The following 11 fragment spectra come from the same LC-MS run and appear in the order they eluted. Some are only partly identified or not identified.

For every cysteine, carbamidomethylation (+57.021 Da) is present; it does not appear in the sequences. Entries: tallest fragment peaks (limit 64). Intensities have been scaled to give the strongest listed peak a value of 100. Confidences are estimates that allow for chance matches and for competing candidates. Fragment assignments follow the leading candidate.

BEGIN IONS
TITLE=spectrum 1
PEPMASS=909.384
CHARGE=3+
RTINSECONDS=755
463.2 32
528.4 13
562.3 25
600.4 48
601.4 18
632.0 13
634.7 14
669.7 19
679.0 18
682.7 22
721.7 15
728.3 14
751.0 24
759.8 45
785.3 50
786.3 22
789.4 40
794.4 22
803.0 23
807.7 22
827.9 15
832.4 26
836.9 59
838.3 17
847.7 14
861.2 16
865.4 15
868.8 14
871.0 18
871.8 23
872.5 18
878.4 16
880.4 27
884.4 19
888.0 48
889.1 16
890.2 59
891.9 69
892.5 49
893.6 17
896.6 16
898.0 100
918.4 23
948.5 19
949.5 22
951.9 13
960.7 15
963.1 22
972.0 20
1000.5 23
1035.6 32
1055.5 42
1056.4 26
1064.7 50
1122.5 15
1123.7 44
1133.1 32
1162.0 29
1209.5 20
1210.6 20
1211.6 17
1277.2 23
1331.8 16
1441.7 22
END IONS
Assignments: {"y(5)": 463.2, "b(10)^2+": 528.4, "y(6)": 600.4, "y(6) iso1": 601.4, "y(7)": 728.3, "b(16)^2+": 759.8, "y(8)": 785.3, "y(8) iso1": 786.3, "b(8)": 789.4, "b(17)^2+": 803.0, "y(17)^2+": 807.7, "b(19)^2+": 890.2, "b(9)": 918.4, "y(9)": 948.5, "y(10)": 1035.6, "b(10)": 1055.5, "b(10) iso1": 1056.4, "y(11)": 1122.5, "b(23)-H2O^2+": 1123.7, "y(12)": 1209.5}
What it could be:
1. SGQSSRGEQ[Deamidated]HGSSSGSSSSYGQHGSGSR (0.65)
2. SGQ[Deamidated]SSRGEQHGSSSGSSSSYGQHGSGSR (0.20)
Same sequence; the site is what is uncertain.

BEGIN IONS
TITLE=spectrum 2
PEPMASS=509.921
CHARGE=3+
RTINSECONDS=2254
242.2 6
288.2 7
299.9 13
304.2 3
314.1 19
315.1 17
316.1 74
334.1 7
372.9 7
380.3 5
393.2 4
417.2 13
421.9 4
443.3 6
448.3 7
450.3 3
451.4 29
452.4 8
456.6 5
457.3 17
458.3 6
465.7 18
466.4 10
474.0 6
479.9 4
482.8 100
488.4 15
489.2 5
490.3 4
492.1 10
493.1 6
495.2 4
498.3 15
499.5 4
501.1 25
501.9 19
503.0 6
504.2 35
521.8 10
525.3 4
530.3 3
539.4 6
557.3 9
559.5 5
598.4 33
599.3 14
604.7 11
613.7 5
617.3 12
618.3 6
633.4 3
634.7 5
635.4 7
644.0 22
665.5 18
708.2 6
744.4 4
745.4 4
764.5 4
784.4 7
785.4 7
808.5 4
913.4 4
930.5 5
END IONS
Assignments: {"b(2)": 242.2, "y(2)": 288.2, "y(4)^2+": 299.9, "b(7)^2+": 372.9, "y(7)^2+": 450.3, "y(3)": 451.4, "y(3) iso1": 452.4, "b(9)^2+": 465.7, "precursor-H2O^3+": 504.2, "b(10)^2+": 539.4, "y(4)": 598.4, "y(4) iso1": 599.3, "y(11)^2+": 644.0, "b(7)": 744.4, "y(6)": 784.4, "b(9)": 930.5}
What it could be:
1. IKSGNEN[Deamidated]GEFYLR (0.90)
2. IKSGN[Deamidated]ENGEFYLR (0.05)
Same sequence; the site is what is uncertain.
Order not shown by the fragments: I1-K2, S3-E6, G8-E9, L12-R13

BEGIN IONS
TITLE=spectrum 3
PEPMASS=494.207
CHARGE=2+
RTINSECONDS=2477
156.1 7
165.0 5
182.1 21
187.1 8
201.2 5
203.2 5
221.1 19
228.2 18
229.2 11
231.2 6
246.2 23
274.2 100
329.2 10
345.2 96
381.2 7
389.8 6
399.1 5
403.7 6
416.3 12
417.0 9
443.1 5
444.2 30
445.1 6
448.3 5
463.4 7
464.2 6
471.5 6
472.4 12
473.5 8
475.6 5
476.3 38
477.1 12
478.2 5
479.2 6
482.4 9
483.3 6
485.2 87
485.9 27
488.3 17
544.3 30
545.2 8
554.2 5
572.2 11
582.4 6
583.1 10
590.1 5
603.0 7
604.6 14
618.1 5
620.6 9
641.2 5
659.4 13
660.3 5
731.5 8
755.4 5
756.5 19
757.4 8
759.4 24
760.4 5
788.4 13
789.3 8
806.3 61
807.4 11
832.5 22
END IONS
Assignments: {"y(1)": 182.1, "y(2)": 329.2, "b(4)-NH3": 399.1, "b(4)": 416.3, "y(3)": 444.2, "y(3) iso1": 445.1, "precursor-H2O^2+": 485.2, "b(5)": 544.3, "b(5) iso1": 545.2, "y(4)-H2O": 554.2, "y(4)": 572.2, "b(6)-H2O": 641.2, "b(6)": 659.4, "b(6) iso1": 660.3, "b(7)-H2O": 788.4, "b(7)": 806.3, "b(7) iso1": 807.4}
What it could be:
1. GTQEQDFY (0.98)
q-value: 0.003
Order not shown by the fragments: G1-E4

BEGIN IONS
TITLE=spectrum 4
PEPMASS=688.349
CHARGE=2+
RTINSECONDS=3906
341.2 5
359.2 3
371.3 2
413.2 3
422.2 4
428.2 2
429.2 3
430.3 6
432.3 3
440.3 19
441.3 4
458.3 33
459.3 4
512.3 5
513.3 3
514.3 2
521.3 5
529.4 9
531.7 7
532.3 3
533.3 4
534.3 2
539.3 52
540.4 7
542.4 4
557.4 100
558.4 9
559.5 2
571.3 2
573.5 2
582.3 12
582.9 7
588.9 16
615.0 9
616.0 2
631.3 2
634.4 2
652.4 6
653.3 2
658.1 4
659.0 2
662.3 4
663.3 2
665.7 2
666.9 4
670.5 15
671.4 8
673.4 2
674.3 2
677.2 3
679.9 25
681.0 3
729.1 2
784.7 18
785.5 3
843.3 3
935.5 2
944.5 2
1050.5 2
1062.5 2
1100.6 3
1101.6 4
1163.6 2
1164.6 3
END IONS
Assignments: {"a(4)": 413.2, "y(3)": 432.3, "y(4)": 533.3, "y(9)^2+": 582.3, "b(10)^2+": 615.0, "y(5)": 662.3, "y(5) iso1": 663.3, "b(7)": 843.3, "b(8)": 944.5, "y(8)": 1050.5, "b(9)": 1100.6, "y(9)": 1163.6}
What it could be:
1. LVLDCLETRQE (0.90)
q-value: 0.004
Order not shown by the fragments: L1-V2, D4-L6

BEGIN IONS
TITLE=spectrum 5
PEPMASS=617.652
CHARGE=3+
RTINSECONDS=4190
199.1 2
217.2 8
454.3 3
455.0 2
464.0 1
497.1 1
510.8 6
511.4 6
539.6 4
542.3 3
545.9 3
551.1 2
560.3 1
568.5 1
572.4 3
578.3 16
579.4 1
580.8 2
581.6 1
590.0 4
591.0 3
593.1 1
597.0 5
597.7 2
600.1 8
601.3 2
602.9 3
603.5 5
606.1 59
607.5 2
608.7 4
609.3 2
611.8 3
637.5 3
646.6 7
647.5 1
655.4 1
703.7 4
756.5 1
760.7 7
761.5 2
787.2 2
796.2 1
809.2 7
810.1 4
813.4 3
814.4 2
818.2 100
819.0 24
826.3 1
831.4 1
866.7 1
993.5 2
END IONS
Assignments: {"y(2)": 217.2, "b(8)^2+": 454.3, "b(9)^2+": 510.8, "y(5)-H2O": 542.3, "b(16)^3+": 578.3, "b(11)-H2O^2+": 580.8, "b(11)^2+": 590.0, "b(5)": 600.1, "b(5) iso1": 601.3, "precursor-H2O^3+": 611.8, "b(12)^2+": 646.6, "b(13)^2+": 703.7, "b(14)^2+": 760.7, "y(8)-H2O": 813.4, "y(8)-H2O iso1": 814.4, "b(15)^2+": 818.2}
What it could be:
1. FLTHTHGLLGTLNNDPT (0.99)
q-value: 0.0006
Order not shown by the fragments: F1-T5, H6-L8, G10-T11

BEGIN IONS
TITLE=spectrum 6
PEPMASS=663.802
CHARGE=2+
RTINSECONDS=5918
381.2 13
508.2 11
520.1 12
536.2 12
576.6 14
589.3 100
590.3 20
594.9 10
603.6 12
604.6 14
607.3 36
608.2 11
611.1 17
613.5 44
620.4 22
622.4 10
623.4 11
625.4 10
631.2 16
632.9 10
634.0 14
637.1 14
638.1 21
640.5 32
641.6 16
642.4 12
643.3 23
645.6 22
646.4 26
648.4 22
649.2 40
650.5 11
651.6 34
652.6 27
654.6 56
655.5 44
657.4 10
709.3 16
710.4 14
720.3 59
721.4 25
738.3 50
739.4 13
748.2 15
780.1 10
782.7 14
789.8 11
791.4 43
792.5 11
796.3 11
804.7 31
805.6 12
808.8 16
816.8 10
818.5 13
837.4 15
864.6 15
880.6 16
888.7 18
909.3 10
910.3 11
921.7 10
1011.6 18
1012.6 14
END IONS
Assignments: {"a(4)": 508.2, "b(4)": 536.2, "y(5)": 589.3, "y(5) iso1": 590.3, "b(5)": 607.3, "b(5) iso1": 608.2, "precursor-H2O^2+": 654.6, "y(6)": 720.3, "y(6) iso1": 721.4, "b(6)": 738.3, "b(6) iso1": 739.4, "y(7)": 791.4, "y(7) iso1": 792.5}
What it could be:
1. FSDWAMPSVMR (0.75)

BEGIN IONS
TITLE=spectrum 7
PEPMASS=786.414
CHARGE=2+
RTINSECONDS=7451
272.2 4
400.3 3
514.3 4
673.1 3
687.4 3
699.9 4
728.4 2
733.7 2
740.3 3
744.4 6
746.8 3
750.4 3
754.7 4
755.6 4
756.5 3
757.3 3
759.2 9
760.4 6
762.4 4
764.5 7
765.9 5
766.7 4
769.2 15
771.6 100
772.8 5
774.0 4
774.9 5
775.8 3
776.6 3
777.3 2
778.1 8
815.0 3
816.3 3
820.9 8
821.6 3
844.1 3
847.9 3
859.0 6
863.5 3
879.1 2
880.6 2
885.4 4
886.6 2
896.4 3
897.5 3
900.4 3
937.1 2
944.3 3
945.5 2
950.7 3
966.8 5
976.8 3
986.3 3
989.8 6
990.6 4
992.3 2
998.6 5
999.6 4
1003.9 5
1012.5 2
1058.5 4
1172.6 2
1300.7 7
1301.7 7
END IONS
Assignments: {"y(2)": 272.2, "y(3)": 400.3, "y(4)": 514.3, "b(6)": 687.4, "y(7)": 885.4, "y(8)": 998.6, "y(8) iso1": 999.6, "b(9)": 1058.5, "b(10)": 1172.6, "b(11)": 1300.7, "b(11) iso1": 1301.7}
What it could be:
1. GFQQLLQ[Deamidated]ELNQPR (0.60)

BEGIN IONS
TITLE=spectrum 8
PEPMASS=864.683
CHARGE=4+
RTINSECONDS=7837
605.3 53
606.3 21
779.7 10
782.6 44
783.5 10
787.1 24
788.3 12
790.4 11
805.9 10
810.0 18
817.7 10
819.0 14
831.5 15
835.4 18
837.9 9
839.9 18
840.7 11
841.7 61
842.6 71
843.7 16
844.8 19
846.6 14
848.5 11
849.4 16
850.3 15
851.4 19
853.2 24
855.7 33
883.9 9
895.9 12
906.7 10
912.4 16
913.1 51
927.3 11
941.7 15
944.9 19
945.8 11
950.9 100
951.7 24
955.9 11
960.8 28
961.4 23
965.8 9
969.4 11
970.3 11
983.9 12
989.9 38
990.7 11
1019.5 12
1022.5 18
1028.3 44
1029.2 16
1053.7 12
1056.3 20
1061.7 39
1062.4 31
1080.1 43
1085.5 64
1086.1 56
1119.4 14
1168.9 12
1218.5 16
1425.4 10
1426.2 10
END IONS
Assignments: {"y(5)": 605.3, "y(5) iso1": 606.3, "y(7)": 790.4, "y(15)^2+": 842.6, "b(28)^3+": 950.9, "y(27)^3+": 960.8, "y(17)^2+": 965.8, "y(28)^3+": 989.9, "y(9)": 1019.5, "y(30)^3+": 1061.7, "y(31)^3+": 1085.5, "b(23)^2+": 1168.9, "b(24)^2+": 1218.5, "b(28)^2+": 1425.4}
What it could be:
1. VTATDSGSPPLRAEAAFVLHVTDVNDNAPAFDR via the M+2 peak (0.98)
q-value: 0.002
Order not shown by the fragments: V1-T2, T4-D5, G7-A16, F17-V18, L19-D23, N25-D26, N27-A28, P29-R33

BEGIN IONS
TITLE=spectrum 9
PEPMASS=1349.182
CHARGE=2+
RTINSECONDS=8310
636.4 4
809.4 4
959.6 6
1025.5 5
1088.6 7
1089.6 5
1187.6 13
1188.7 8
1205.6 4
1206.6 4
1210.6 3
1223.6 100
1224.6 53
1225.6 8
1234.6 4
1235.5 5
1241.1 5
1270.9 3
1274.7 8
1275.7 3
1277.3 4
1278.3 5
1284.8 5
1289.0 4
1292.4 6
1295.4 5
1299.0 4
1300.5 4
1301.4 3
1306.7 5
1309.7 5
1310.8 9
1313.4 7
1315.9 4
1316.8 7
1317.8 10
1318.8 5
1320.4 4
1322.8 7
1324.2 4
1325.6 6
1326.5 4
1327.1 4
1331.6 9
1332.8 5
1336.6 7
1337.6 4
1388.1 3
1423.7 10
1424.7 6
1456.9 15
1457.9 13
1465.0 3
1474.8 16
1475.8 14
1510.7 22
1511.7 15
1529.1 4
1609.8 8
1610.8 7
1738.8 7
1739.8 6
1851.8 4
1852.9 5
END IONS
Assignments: {"b(5)": 636.4, "y(8)": 809.4, "b(8)": 959.6, "y(10)": 1025.5, "b(9)": 1088.6, "b(9) iso1": 1089.6, "b(10)": 1187.6, "b(10) iso1": 1188.7, "y(12)-H2O": 1205.6, "y(12)": 1223.6, "y(12) iso1": 1224.6, "b(11)": 1274.7, "y(13)": 1336.6, "y(13) iso1": 1337.6, "y(14)": 1423.7, "y(14) iso1": 1424.7, "b(13)-H2O": 1456.9, "b(13)-H2O iso1": 1457.9, "b(13)": 1474.8, "b(13) iso1": 1475.8, "y(15)": 1510.7, "y(15) iso1": 1511.7, "y(16)": 1609.8, "y(16) iso1": 1610.8, "y(17)": 1738.8, "y(17) iso1": 1739.8, "y(18)": 1851.8}
What it could be:
1. M[Oxidation]LFVEPILEVSSLPTTN[Deamidated]STTNSATK (0.80)
2. M[Oxidation]LFVEPILEVSSLPTTNSTTN[Deamidated]SATK (0.05)
Same sequence; the site is what is uncertain.

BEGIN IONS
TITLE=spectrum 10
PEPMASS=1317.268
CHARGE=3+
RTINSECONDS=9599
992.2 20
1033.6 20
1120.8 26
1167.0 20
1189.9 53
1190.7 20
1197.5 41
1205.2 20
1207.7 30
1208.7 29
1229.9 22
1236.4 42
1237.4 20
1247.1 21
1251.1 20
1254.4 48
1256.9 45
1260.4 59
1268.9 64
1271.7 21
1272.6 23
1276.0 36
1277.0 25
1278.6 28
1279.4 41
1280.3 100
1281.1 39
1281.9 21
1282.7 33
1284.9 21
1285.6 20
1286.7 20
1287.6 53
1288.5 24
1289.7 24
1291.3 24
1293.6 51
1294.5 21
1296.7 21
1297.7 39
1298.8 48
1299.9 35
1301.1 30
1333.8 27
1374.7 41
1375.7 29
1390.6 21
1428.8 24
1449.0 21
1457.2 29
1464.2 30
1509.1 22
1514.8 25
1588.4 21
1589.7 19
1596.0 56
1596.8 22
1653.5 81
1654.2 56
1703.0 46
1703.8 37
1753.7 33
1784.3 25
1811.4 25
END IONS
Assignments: none
What it could be: no reliable match

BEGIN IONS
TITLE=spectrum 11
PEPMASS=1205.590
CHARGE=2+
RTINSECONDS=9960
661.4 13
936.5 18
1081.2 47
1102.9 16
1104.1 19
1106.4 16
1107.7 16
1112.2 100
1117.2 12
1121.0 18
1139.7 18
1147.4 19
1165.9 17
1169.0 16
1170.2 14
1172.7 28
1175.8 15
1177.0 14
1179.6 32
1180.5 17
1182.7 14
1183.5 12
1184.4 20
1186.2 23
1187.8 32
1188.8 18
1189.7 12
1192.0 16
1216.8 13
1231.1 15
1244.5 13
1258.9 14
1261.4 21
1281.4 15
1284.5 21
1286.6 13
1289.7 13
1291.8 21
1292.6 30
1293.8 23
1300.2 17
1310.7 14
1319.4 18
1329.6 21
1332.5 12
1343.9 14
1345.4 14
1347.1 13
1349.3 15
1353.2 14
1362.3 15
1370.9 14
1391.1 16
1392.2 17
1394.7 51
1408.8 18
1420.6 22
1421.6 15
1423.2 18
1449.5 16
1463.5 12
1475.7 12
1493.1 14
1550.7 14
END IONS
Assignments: {"y(5)": 661.4, "y(7)": 936.5, "y(12)": 1550.7}
What it could be:
1. MLNTSSLLEQLN[Deamidated]EQFNWVSR (0.60)
2. MLNTSSLLEQ[Deamidated]LNEQFNWVSR (0.10)
Same sequence; the site is what is uncertain.

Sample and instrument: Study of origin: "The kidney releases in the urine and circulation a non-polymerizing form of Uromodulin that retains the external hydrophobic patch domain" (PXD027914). The biological source of the sample is Homo sapiens. Protein cleavage by trypsin. Spectra were acquired by CID fragmentation. MS2 resolution: low (0.5 m/z tolerance).